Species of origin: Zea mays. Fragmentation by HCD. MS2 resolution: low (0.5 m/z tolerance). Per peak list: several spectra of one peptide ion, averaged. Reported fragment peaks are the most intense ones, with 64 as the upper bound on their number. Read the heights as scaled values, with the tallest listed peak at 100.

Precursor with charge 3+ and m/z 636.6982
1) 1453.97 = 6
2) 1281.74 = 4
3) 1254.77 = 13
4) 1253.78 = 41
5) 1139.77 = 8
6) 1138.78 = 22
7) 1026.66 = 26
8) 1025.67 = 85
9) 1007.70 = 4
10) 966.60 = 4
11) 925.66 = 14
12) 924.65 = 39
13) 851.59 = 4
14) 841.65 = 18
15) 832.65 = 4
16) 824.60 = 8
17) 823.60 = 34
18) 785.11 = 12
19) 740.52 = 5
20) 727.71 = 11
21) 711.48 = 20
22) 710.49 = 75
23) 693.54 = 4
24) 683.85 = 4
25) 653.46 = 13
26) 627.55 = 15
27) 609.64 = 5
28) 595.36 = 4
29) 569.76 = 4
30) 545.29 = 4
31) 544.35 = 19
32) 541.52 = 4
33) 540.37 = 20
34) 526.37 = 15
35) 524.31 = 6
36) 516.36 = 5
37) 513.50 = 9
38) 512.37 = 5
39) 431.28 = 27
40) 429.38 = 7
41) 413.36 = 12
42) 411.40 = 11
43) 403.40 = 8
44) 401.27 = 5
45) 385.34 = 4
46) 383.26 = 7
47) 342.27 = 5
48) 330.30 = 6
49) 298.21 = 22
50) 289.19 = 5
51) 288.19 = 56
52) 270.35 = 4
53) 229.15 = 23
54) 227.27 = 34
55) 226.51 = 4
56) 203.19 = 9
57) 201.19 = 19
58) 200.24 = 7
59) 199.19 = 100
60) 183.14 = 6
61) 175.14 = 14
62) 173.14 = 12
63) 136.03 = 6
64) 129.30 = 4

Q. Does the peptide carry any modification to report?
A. No, none.

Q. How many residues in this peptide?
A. It contains 17 residues.

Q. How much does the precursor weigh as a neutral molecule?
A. 1907.073 Da. Working: subtract the proton mass 1.00728 from the m/z, then multiply by 3.

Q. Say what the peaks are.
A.
175.14: y1 +R
288.19: y2 +L
403.40: y3 +D
540.37: y4 +H
653.46: y5 +L
710.49: y6 +G
823.60: y7 +I
924.65: y8 +T
1025.67: y9 +T
513.50: y9(2+)
1138.78: y10 +I
1253.78: y11 +D
627.55: y11(2+)
683.85: y12(2+) +I
1453.97: y13 +S
727.71: y13(2+)
785.11: y14(2+) +D
841.65: y15(2+) +I
227.27: b2 +II
270.35: y2-H2O
385.34: y3-H2O
693.54: y6-NH3
1007.70: y9-H2O
832.65: y15-H2O(2+)
966.60: b9-H2O
199.19: a2
541.52: y4+i
711.48: y6+i
824.60: y7+i
925.66: y8+i
1026.66: y9+i
1139.77: y10+i
1254.77: y11+i

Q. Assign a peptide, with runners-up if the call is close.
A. IIIDSIDITTIGLHDLR (confidence 0.99)

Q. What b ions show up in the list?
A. b2.

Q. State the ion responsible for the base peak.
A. Peak at m/z 199.19, assigned a2: the first 2 residues (II), charge 1+, minus CO.

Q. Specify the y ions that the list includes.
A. y1, y2, y3, y4, y5, y6, y7, y8, y9, y10, y11, y12, y13, y14 and y15.